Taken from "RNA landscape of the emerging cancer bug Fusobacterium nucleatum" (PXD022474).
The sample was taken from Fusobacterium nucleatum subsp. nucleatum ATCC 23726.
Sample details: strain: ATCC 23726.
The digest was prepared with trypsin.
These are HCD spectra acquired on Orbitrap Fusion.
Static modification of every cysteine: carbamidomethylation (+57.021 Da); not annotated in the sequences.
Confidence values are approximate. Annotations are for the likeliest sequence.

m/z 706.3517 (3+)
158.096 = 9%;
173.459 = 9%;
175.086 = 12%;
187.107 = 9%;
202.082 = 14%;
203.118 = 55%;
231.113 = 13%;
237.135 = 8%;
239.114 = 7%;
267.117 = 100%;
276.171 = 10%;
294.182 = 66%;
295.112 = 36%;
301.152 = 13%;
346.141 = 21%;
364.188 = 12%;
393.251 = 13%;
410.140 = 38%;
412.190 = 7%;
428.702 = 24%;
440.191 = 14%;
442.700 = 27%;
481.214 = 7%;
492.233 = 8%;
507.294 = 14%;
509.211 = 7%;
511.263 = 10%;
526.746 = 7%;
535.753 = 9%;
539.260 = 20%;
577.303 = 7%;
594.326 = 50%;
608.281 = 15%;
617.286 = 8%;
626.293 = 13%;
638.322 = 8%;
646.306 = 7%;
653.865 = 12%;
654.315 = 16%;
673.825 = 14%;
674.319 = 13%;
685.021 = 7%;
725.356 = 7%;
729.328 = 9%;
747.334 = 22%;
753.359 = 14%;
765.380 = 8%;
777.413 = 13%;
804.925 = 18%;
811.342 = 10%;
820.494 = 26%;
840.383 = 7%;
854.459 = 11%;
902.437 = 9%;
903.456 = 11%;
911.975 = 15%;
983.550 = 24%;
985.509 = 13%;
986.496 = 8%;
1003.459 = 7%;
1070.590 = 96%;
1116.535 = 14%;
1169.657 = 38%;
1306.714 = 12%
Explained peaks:
y2 +FK 294.18
y3 +V 393.25
y4 +N 507.29
y5 +S 594.33
y7 +LI 820.49
y8 +Y 983.55
y9 +S 1070.59
y10 +V 1169.66
y11 +H 1306.71
y11²⁺ 653.87
y14²⁺ +SNT 804.93
y15²⁺ +V 854.46
y16²⁺ +D 911.98
y17²⁺ +F 985.51
b2 +M[Oxidation]F 295.11
b3 +D 410.14
b4 +V 509.21
y2-H2O 276.17
y5-NH3 577.30
y16-NH3²⁺ 903.46
b2-CH4SO 231.11
b3-CH4SO 346.14
b7-CH4SO 747.33
b13-H2O²⁺ 753.36
a2 267.12
a4 481.21
precursor-CH4SO³⁺ 685.02
internal VS 187.11
internal SN 202.08
internal HV 237.14
internal TH 239.11
internal VSN 301.15
internal SYL 364.19
internal SNTH 440.19
Leading candidate: M[Oxidation]FDVSNTHVSYLISNVFK
Est. probability: 0.99
Mods: oxidation on M1
Chemical formula: C96H145N23O29S
Calculated monoisotopic mass: 2116.0299 Da
Precursor mass error: +1.6 ppm
Bond coverage: 13 of 17
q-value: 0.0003
Protein: Metallo-beta-lactamase domain protein (HMPREF0397_1186, D5RDA1)
Location: 291-308
Organism: Fusobacterium nucleatum
Precursor neutral mass: 2116.033 Da
Order not fixed by the main ion series: S5-T7, F17-K18